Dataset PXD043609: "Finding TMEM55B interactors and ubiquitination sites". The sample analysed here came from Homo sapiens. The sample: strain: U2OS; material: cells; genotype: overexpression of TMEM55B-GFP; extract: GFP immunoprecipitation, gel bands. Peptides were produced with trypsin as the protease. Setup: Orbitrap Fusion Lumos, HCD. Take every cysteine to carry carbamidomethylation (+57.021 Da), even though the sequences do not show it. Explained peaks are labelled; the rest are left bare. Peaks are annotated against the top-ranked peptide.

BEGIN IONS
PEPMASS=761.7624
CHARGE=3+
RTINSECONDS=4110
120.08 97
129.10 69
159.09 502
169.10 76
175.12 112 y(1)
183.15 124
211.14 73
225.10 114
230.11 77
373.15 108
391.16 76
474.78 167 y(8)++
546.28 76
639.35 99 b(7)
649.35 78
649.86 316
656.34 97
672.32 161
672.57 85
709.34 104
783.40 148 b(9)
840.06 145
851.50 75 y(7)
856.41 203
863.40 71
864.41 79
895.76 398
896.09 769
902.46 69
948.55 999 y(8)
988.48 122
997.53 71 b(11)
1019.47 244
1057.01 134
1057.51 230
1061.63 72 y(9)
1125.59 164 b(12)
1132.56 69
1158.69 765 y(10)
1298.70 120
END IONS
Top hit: GPKGEAVGSITQPLPSSYLIIR 90%
Monoisotopic mass: 2282.2634 Da
Error: +0.8 ppm
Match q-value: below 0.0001
From protein: Oxysterol-binding protein-related protein 8 (OSBPL8, Q9BZF1)
Position in protein: 225-246
Taxon: Homo sapiens
Neutral mass: 2282.265 Da
Order taken from the database: G1-V7, G8-S9, I10-T11, S16-I21